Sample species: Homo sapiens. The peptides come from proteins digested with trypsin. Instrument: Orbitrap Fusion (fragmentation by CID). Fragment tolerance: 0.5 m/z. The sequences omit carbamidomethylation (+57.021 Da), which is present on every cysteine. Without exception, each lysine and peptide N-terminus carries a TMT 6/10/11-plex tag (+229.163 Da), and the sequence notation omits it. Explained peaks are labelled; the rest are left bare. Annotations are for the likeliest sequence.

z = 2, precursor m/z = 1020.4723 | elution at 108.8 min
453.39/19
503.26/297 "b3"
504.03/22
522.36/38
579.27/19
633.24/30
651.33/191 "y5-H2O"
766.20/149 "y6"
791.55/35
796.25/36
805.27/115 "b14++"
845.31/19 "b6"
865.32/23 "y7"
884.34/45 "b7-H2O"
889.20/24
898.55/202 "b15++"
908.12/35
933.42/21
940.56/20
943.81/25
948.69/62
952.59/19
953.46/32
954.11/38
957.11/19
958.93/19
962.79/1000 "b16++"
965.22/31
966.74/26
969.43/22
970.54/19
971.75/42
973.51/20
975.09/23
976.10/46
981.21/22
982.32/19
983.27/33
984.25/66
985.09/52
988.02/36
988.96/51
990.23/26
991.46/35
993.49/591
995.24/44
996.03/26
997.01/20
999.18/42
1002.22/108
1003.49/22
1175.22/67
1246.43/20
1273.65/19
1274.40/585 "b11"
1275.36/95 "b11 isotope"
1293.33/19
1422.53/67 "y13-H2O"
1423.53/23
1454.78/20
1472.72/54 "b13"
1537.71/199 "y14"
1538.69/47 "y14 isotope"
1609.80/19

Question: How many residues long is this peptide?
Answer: 17 residues long.

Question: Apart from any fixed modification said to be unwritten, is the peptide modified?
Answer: None.

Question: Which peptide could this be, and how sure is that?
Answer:
#1 TGDPNMGDSAVPTHWEP	99%